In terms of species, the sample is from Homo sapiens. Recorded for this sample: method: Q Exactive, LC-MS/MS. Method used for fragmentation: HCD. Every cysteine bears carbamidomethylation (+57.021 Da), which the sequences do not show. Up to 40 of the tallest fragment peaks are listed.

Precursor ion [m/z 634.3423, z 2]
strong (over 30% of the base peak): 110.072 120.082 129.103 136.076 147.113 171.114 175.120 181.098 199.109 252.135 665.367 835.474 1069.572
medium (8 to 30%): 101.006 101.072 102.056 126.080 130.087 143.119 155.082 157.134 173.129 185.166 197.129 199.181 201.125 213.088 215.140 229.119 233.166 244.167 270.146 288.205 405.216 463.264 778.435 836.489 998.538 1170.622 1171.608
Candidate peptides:
1. PTAYGIYIVDR | 0.99
Modifications: none; Chemical formula: C59H90N14O17; Theoretical neutral mass: 1266.6608 Da; Precursor mass error: +7.3 ppm; Matched intensity: 48%; Protein: Glycogen [starch] synthase, liver (GYS2, P54840); Position in protein: 545-555; Protein's organism: Homo sapiens; Residues whose order the peaks leave open: G5-I6, Y7-D10
Interpreted peaks:
175.120 → y1
665.367 → y5
835.474 → y7
998.538 → y8
1069.572 → y9
1170.622 → y10
199.109 → b2
270.146 → b3
181.098 → b2-H2O
252.135 → b3-H2O
171.114 → a2
405.216 → AYGI internal
136.076 → Imm-Y